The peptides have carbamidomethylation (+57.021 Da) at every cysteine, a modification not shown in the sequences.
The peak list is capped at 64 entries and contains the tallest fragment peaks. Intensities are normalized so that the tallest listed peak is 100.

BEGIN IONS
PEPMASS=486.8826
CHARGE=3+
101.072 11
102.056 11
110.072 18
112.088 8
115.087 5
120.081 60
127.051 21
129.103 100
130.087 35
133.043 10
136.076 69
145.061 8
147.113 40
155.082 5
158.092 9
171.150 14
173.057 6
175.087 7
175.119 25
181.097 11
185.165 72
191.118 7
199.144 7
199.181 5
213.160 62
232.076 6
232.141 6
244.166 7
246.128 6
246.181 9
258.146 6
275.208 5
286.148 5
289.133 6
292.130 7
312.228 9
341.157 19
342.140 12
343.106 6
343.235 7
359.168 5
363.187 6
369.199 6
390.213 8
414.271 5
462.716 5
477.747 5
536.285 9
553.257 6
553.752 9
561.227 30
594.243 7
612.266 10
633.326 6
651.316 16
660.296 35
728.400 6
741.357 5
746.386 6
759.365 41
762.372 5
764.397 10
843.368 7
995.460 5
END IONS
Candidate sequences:
1) GDYQACIDTCKK: 99%
PTMs: only the fixed ones | Elemental formula: C59H95N17O22S2 | Error: -1.3 ppm | Bonds covered: 8 of 11
Peak identities:
imm. Q 101.07
y(1)-H2O 129.10
y(1)-NH3 130.09
imm. C(cam) 133.04
imm. Y 136.08
a(2) 145.06
y(1) 147.11
b(2) 173.06
y(2) 275.21
y(7)^2 462.72
y(4) 536.29
y(9)-H2O^2 553.26
y(9)-NH3^2 553.75
y(5) 651.32
y(6)-H2O 746.39
y(6) 764.40
y(8) 995.46

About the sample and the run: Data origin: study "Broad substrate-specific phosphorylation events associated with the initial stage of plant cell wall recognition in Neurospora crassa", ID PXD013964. Sample: Neurospora crassa. Conditions of this sample: strain: FGSC 2489; genotype: wild type; medium: Vogel's salts, pre-grown on 2% sucrose; treatment: D-galacturonic acid + L-rhamnose; dose: 1 mM each; time: 2 minute. Protease: trypsin. Recorded on Q Exactive.